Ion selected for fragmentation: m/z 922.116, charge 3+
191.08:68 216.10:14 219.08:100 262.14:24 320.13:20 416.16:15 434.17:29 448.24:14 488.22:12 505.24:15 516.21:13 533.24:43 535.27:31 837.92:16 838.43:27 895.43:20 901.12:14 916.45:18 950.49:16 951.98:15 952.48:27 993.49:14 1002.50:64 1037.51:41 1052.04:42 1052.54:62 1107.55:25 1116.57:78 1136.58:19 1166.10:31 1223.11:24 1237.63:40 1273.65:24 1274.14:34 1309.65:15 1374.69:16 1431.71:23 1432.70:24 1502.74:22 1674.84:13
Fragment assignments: y2 262.14, y4 448.24, y5 535.27, y10 950.49, y11 1037.51, y12 1136.58, y13 1237.63, y14 1374.69, y15 1431.71, y16 1502.74, y18 1674.84, y18²⁺ 837.92, y19²⁺ 895.43, y20²⁺ 951.98, y21²⁺ 1002.50, y22²⁺ 1052.04, y23²⁺ 1116.57, y24²⁺ 1166.10, y25²⁺ 1223.11, y26²⁺ 1273.65, b2 219.08, b3 320.13, b4 434.17, b5 533.24, y21-H2O²⁺ 993.49, y23-H2O²⁺ 1107.55, b4-H2O 416.16, b5-NH3 516.21, a2 191.08, prec-NH3³⁺ 916.45, int. TN 216.10, y20²⁺ M+1 952.48, y22²⁺ M+1 1052.54, y15 M+1 1432.70
Interpretation: M(ox)ATNVEVTLDTAAGHTVSGGTTVSSVDK 0.99
Molecular formula: C113H190N32O46S
Monoisotopic mass: 2763.3233 Da
Explained intensity: 90%
Protein: Cytosolic-abundant heat soluble protein 1 (CAHS1, J7M799)
Taxon: Ramazzottius varieornatus
Precursor neutral mass: 2763.326 Da
Order not fixed by the main ion series: M1-A2, T11-A12, G19-V23, S25-V26, D27-K28

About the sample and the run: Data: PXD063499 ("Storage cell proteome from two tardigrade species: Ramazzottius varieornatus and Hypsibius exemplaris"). The study's record names Ramazzottius varieornatus and Hypsibius exemplaris. The sample: material: storage cells; treatment: starved 48 h. The digestion used trypsin. Acquisition: HCD on Orbitrap Exploris 480.